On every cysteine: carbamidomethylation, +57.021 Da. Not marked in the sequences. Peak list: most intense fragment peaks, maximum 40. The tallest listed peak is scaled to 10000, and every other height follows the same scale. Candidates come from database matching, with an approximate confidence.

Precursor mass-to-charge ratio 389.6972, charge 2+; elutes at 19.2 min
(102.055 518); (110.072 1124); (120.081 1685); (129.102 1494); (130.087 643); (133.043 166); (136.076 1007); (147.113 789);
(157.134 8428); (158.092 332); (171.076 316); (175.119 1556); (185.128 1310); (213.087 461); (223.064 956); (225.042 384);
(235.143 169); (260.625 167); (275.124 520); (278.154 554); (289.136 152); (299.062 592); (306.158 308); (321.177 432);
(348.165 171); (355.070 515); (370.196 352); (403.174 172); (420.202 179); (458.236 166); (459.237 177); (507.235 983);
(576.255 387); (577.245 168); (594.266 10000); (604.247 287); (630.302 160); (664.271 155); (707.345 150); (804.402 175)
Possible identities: {"AISSNMR": "99%"}
Calculated mass: 777.3803 Da | Mass error: -0.6 ppm | Share of listed intensity explained: 63% | Backbone bonds with an ion: 6 of 6 | Neutral mass: 777.380 Da | Residues whose order the peaks leave open: none
Fragment assignments:
157.134  a2
158.092  y1-NH3
175.119  y1
185.128  b2
289.136  y2-NH3
306.158  y2
403.174  y3-NH3
420.202  y3
507.235  y4
576.255  y5-H2O
577.245  y5-NH3
594.266  y5
707.345  y6

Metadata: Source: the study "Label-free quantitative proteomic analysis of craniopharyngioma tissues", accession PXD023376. Organism: Homo sapiens. The proteins underwent trypsin digestion. Mass spectrometer Q Exactive Plus, fragmentation HCD.